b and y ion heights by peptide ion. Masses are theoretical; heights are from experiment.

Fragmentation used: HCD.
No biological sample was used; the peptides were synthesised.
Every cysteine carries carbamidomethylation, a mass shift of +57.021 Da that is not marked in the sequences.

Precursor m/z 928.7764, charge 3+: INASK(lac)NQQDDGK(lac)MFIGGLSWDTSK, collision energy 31
147.113 : 96 (y1+)
228.134 : 96 (b2+)
234.145 : 69 (y2+)
299.171 : 34 (b3+)
335.193 : 267 (y3+)
386.203 : 121 (b4+)
414.714 : 54 (b7++)
450.219 : 198 (y4+)
536.257 : 40 (b9++)
586.320 : 66 (b5+)
636.299 : 170 (y5+)
700.362 : 16 (b6+)
722.339 : 187 (b12++)
723.331 : 293 (y6+)
828.421 : 123 (b7+)
836.415 : 58 (y7+)
893.436 : 280 (y8+)
950.458 : 999 (y9+)
956.480 : 9 (b8+)
1063.542 : 373 (y10+)
1186.533 : 68 (b10+)
1210.610 : 135 (y11+)
1243.555 : 96 (b11+)
1243.579 : 96 (y21++)
1341.651 : 101 (y12+)
1443.671 : 138 (b12+)
1598.788 : 24 (y14+)

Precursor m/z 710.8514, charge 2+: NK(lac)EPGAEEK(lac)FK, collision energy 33
147.113 : 107 (y1+)
294.181 : 48 (y2+)
315.166 : 739 (b2+)
444.209 : 302 (b3+)
489.251 : 85 (y8++)
494.297 : 95 (y3+)
623.340 : 79 (y4+)
823.420 : 26 (y6+)
880.441 : 98 (y7+)
977.494 : 999 (y8+)
1106.536 : 150 (y9+)

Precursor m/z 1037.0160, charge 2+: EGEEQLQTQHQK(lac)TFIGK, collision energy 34
147.113 : 307 (y1+)
187.071 : 182 (b2+)
204.134 : 999 (y2+)
316.114 : 363 (b3+)
317.218 : 718 (y3+)
464.287 : 341 (y4+)
565.334 : 328 (y5+)
573.215 : 272 (b5+)
686.299 : 254 (b6+)
765.451 : 177 (y6+)
893.509 : 231 (y7+)
972.495 : 413 (y16++)
1030.568 : 581 (y8+)
1259.674 : 297 (y10+)
1308.582 : 148 (b11+)
1387.733 : 190 (y11+)
1500.817 : 161 (y12+)
1508.698 : 184 (b12+)
1756.814 : 184 (b14+)

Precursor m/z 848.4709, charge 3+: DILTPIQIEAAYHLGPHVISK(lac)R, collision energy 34
175.119 : 482 (y1+)
229.118 : 999 (b2+)
342.202 : 360 (b3+)
375.235 : 51 (y2+)
406.243 : 23 (y6++)
443.250 : 230 (b4+)
462.267 : 159 (y3+)
483.280 : 28 (y8++)
539.822 : 39 (y9++)
575.351 : 169 (y4+)
608.352 : 110 (y10++)
674.420 : 72 (y5+)
689.883 : 53 (y11++)
725.402 : 108 (y12++)
760.920 : 206 (y13++)
811.478 : 37 (y6+)
825.442 : 225 (y14++)
881.984 : 342 (y15++)
908.531 : 258 (y7+)
946.013 : 295 (y16++)
965.553 : 770 (y8+)
1002.555 : 124 (y17++)
1051.081 : 870 (y18++)
1078.637 : 372 (y9+)
1101.605 : 192 (y19++)
1158.147 : 50 (y20++)
1215.696 : 349 (y10+)
1378.759 : 196 (y11+)
1449.796 : 166 (y12+)
1520.833 : 156 (y13+)
1649.876 : 119 (y14+)
1762.960 : 47 (y15+)
1891.018 : 39 (y16+)